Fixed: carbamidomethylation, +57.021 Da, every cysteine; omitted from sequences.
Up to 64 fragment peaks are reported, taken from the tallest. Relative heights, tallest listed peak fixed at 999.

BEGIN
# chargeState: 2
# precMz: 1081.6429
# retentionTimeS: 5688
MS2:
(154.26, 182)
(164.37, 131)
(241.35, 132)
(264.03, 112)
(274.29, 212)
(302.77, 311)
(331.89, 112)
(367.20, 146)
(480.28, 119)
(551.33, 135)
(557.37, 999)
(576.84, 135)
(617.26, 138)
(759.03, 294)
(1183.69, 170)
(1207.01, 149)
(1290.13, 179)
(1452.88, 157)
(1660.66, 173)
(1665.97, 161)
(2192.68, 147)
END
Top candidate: QVGVLAAAGLVALDEVVPLLSK
Estimated confidence: 60%
Other contenders: something else (40%)
Peak identities:
367.20 b4-NH3
480.28 b5-NH3
551.33 b6-NH3
557.37 y5
1183.69 y11
1452.88 y14
1665.97 y17

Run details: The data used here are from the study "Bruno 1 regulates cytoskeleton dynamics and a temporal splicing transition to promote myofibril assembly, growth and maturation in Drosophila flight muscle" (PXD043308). In terms of species, the sample is from Drosophila melanogaster. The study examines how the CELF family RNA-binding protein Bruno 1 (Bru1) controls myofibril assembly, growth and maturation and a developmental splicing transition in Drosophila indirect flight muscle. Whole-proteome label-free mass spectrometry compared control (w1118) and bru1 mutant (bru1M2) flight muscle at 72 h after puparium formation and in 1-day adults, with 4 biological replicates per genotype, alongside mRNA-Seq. Conditions of this sample: material: flight muscle. The digesting enzyme was trypsin. Mass spectrometer: Q Exactive HF. Fragmentation method: HCD.